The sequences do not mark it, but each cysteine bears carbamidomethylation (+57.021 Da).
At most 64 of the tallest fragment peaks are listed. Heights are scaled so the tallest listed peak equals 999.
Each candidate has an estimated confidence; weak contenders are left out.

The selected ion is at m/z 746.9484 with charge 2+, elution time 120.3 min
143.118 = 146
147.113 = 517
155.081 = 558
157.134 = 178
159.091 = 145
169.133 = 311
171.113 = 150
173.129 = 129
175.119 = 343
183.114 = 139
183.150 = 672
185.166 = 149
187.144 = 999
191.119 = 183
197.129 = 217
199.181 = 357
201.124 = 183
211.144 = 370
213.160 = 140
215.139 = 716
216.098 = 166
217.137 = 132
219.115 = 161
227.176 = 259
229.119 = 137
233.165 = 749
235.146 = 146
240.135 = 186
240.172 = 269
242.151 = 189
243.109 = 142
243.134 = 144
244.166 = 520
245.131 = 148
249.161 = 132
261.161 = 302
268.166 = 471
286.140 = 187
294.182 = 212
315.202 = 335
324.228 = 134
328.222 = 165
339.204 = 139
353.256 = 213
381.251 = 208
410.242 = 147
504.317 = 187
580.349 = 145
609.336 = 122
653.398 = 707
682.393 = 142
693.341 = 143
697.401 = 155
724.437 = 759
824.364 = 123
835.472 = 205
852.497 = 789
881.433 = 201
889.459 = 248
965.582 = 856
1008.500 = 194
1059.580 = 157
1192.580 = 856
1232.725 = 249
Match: FIGPILQAPAAVAPK - 99%
Modified residues: none
Precursor mass error: +0.6 ppm
Intensity explained: 40%
Backbone bonds with an ion: 8 of 14
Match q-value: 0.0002
Stretches of unproven order: F1-I2, G3-I5, P9-V12
Annotated peaks: 147.113 -> y1 | 233.165 -> a2 | 240.135 -> int(APA) | 242.151 -> int(AAV) | 244.166 -> y2 | 261.161 -> b2 | 268.166 -> int(IGP) | 315.202 -> y3 | 324.228 -> int(PIL) | 339.204 -> int(PAAV) | 381.251 -> int(IGPI) | 410.242 -> int(LQAP) | 653.398 -> y7 | 724.437 -> y8 | 835.472 -> y9-17 | 852.497 -> y9 | 965.582 -> y10 | 1232.725 -> y13

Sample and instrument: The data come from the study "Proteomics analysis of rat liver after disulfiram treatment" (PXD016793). Organism of origin: Rattus norvegicus. Recorded for this sample: strain: Sprague-Dawley; material: liver; treatment: disulfiram; dose: 100 mg/kg body weight; medium: standard diet; time: 12 weeks. The peptides result from digestion with trypsin. Spectra were recorded on Q Exactive using HCD fragmentation.